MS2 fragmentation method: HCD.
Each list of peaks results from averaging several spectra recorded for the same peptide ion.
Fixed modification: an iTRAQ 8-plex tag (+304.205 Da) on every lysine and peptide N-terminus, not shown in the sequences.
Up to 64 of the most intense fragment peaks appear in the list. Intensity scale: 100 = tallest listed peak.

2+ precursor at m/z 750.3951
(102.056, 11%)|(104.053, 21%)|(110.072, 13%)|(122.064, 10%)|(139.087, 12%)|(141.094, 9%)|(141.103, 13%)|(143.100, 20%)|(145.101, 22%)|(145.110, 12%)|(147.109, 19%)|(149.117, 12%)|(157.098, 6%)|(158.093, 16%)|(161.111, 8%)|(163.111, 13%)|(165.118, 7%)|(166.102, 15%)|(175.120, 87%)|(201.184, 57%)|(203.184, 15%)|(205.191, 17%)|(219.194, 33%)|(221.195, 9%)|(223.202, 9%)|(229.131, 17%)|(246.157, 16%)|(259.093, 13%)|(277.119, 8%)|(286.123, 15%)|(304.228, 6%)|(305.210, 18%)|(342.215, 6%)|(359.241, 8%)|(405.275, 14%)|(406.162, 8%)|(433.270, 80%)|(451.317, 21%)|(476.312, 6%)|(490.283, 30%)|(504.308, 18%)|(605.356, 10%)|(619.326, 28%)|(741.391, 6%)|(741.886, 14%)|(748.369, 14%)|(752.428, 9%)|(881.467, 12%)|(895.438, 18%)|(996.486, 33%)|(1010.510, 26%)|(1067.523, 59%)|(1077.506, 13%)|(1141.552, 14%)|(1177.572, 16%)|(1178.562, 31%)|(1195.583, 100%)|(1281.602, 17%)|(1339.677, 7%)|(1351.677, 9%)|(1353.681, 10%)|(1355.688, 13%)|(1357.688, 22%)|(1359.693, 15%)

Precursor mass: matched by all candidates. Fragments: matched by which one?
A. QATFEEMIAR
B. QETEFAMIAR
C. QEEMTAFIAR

Candidate A. Compare the matched b and y ions: 16 for A, 8 for B and 6 for C.

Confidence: 0.99
Peak assignments: imm. E 102.056, imm. M 104.053, y1-NH3 158.093, y1 175.120, y2-NH3 229.131, y2 246.157, int. EE 259.093, int. FE 277.119, intact tag 305.210, y3-NH3 342.215, y3 359.241, a1 405.275, int. FEE 406.162, b1 433.270, a2 476.312, y4 490.283, b2 504.308, b3 605.356, y5 619.326, parent-H2O²⁺ 741.391, parent-NH3²⁺ 741.886, y6 748.369, b4 752.428, b5 881.467, y7 895.438, y8 996.486, b6 1010.510, y9 1067.523, b7 1141.552